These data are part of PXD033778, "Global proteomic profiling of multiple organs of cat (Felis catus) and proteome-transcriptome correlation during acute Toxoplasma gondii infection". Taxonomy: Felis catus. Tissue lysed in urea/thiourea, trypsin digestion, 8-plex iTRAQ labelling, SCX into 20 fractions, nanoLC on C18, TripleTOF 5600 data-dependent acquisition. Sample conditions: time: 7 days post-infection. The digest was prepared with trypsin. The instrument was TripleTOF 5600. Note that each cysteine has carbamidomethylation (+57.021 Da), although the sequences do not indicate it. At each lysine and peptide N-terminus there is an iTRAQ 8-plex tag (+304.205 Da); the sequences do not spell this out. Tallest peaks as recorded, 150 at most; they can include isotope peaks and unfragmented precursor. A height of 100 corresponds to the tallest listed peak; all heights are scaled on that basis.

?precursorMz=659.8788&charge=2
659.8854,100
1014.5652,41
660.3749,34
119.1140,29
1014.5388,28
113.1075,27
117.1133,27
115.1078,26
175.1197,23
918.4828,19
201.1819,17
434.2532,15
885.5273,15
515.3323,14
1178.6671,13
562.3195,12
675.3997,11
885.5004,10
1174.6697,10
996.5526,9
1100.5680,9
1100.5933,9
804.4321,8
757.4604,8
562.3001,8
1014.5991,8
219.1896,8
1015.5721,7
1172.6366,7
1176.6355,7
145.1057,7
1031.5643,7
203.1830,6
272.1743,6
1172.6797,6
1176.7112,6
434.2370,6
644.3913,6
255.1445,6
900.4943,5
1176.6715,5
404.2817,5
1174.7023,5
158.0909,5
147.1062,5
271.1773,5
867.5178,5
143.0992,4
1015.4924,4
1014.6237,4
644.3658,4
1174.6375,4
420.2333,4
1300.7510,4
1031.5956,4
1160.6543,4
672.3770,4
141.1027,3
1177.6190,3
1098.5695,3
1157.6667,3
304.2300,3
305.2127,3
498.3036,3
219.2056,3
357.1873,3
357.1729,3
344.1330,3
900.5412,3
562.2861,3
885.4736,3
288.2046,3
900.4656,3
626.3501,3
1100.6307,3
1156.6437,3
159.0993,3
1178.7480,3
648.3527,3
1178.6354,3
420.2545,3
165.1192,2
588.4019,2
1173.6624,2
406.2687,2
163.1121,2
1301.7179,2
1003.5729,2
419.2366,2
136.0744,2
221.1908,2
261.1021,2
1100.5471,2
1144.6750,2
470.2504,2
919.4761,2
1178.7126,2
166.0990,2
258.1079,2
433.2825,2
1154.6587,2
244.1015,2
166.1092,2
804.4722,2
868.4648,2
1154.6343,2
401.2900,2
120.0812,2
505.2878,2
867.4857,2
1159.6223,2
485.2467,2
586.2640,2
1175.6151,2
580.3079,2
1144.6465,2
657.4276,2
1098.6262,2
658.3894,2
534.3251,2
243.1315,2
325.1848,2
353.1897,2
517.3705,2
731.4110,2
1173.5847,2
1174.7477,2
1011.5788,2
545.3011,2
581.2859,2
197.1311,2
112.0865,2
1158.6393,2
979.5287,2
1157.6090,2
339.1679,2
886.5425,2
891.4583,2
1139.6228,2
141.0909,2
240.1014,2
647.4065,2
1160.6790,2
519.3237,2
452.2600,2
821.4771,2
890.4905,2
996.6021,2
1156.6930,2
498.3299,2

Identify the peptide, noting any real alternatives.
EQIENLLR, probability 90%

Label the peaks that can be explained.
112.09 = imm(R-NH3), 113.11 = reporter, 115.11 = reporter, 117.11 = reporter, 119.11 = reporter, 158.09 = y1-NH3, 175.12 = y1, 271.18 = y2-NH3, 288.20 = y2, 305.21 = tag ion, 401.29 = y3, 406.27 = a1, 434.25 = b1, 498.30 = y4-NH3, 515.33 = y4, 534.33 = a2, 562.32 = b2, 626.35 = y5-H2O, 644.37 = y5, 647.41 = a3, 659.89 = parent 2+, 675.40 = b3, 757.46 = y6, 804.43 = b4, 867.52 = y7-H2O, 885.53 = y7, 890.49 = a5, 900.47 = b5-H2O, 918.48 = b5, 1003.57 = a6, 1014.54 = b6-NH3, 1031.56 = b6, 1144.65 = b7

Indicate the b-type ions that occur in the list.
b1, b2, b3, b4, b5, b6 and b7.

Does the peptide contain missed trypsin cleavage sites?
None.

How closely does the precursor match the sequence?
That is an error of -9.8 ppm, since the calculated m/z is 659.8852.